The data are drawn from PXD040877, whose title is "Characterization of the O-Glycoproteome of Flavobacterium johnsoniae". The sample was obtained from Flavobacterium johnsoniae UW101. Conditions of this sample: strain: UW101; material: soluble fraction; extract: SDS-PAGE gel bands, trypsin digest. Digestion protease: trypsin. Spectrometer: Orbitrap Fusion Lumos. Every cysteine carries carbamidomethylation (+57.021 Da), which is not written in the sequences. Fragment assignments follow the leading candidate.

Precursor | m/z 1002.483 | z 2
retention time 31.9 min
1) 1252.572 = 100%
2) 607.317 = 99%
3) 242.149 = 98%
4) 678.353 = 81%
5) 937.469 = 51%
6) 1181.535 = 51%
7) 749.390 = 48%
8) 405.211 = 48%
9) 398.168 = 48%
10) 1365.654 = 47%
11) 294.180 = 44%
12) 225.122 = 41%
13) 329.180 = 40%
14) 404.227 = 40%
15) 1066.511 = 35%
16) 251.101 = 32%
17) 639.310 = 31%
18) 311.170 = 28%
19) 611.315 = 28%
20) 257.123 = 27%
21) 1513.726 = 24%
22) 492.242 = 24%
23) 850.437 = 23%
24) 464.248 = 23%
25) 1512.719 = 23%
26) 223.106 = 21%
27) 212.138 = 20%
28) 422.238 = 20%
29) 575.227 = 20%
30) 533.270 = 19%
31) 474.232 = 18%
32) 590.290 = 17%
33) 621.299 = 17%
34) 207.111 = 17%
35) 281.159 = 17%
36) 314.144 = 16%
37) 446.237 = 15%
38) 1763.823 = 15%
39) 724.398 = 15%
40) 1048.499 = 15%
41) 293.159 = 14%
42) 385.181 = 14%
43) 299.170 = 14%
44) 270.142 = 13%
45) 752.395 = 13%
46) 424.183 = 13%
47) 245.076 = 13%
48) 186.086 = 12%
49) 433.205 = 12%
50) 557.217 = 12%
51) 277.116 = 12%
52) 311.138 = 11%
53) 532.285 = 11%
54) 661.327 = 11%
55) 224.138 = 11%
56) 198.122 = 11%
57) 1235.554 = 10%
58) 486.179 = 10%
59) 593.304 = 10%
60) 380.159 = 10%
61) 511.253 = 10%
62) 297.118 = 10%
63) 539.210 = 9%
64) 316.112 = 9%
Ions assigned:
ion	m/z
y2 +FK	294.180
y3 +Q	422.238
y5 +GQ	607.317
y6 +A	678.353
y7 +A	749.390
y8 +T	850.437
y9 +S	937.469
y10 +E	1066.511
y11 +D	1181.535
y12 +A	1252.572
y13 +I	1365.654
y14 +F	1512.719
b2 +(+26.02)-SK	242.149
b3 +S	329.180
b4 +Y	492.242
b5 +F	639.310
b6 +I	752.395
y3-H2O	404.227
y3-NH3	405.211
y4-H2O	532.285
y4-NH3	533.270
y5-NH3	590.290
y6-NH3	661.327
y10-H2O	1048.499
y12-NH3	1235.554
b2-H2O	224.138
b2-NH3	225.122
b3-H2O	311.170
b4-H2O	474.232
b5-H2O	621.299
a4	464.248
a5	611.315
a6	724.398
int GQ	186.086
int SY-CO	223.106
int DE	245.076
int SY	251.101
int QQ	257.123
int YF	311.138
int GQQ	314.144
int ADE	316.112
int SYF-H2O	380.159
int AGQQ	385.181
int SYF	398.168
int SYFI	511.253
y14 isotope	1513.726
ID: (+26.02)-SKSYFIADESTAAGQQFK
Probability correct: 70%
Runners-up: none close
Neutral mass: 2002.951 Da